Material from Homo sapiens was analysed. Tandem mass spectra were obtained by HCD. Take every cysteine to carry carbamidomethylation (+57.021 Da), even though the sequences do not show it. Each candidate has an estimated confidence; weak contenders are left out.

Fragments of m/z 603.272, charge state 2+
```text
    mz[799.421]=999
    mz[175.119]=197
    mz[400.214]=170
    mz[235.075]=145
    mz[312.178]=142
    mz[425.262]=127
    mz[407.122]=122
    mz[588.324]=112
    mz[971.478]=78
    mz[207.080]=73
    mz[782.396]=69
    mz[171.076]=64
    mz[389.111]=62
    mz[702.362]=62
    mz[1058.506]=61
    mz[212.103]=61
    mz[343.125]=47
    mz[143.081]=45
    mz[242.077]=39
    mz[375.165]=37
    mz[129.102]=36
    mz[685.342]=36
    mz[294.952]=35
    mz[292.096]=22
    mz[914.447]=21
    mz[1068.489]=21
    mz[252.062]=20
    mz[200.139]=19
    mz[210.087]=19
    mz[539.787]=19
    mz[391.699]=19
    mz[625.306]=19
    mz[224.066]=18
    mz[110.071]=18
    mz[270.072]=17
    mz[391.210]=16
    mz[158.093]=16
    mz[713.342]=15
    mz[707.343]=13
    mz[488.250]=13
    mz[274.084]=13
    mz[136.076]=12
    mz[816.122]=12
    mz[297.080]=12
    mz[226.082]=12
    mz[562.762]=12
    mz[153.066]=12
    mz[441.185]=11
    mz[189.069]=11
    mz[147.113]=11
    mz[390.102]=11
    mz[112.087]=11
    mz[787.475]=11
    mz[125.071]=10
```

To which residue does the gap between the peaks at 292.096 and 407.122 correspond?
The residue matching the gap of 115.026 is aspartate (D), residue mass 115.027.

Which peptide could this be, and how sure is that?
M(ox)SGDPNYLHR
How sure: confident

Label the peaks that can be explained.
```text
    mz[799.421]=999 y6
    mz[175.119]=197 y1
    mz[400.214]=170 y6(2+)
    mz[235.075]=145 b2
    mz[312.178]=142 y2
    mz[425.262]=127 y3
    mz[407.122]=122 b4
    mz[588.324]=112 y4
    mz[971.478]=78 y8
    mz[207.080]=73 a2
    mz[782.396]=69 y6-NH3
    mz[171.076]=64 b2-CH4SO
    mz[389.111]=62 b4-H2O
    mz[702.362]=62 y5
    mz[1058.506]=61 y9
    mz[212.103]=61 int PN
    mz[343.125]=47 b4-CH4SO
    mz[143.081]=45 unknown
    mz[242.077]=39 unknown
    mz[375.165]=37 int PNY
    mz[129.102]=36 unknown
    mz[685.342]=36 y5-NH3
    mz[294.952]=35 unknown
    mz[292.096]=22 b3
    mz[914.447]=21 y7
    mz[1068.489]=21 unknown
    mz[252.062]=20 unknown
    mz[200.139]=19 unknown
    mz[210.087]=19 unknown
    mz[539.787]=19 unknown
    mz[391.699]=19 y6-NH3(2+)
    mz[625.306]=19 int PNYLH
    mz[224.066]=18 unknown
    mz[110.071]=18 imm(H)
    mz[270.072]=17 unknown
    mz[391.210]=16 unknown
    mz[158.093]=16 y1-NH3
    mz[713.342]=15 unknown
    mz[707.343]=13 unknown
    mz[488.250]=13 int PNYL
    mz[274.084]=13 b3-H2O
    mz[136.076]=12 imm(Y)
    mz[816.122]=12 unknown
    mz[297.080]=12 unknown
    mz[226.082]=12 unknown
    mz[562.762]=12 unknown
    mz[153.066]=12 unknown
    mz[441.185]=11 unknown
    mz[189.069]=11 unknown
    mz[147.113]=11 unknown
    mz[390.102]=11 unknown
    mz[112.087]=11 imm(R-NH3)
    mz[787.475]=11 unknown
    mz[125.071]=10 unknown
```

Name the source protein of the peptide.
Serine/threonine-protein phosphatase 2A 65 kDa regulatory subunit A alpha isoform (PPP2R1A, P30153), residues 489 to 498.

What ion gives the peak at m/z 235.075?
m/z 235.075 is b2: the first 2 residues (MS), charge 1+.

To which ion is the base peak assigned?
At m/z 799.421: y6, corresponding to the last 6 residues (PNYLHR), charge 1+.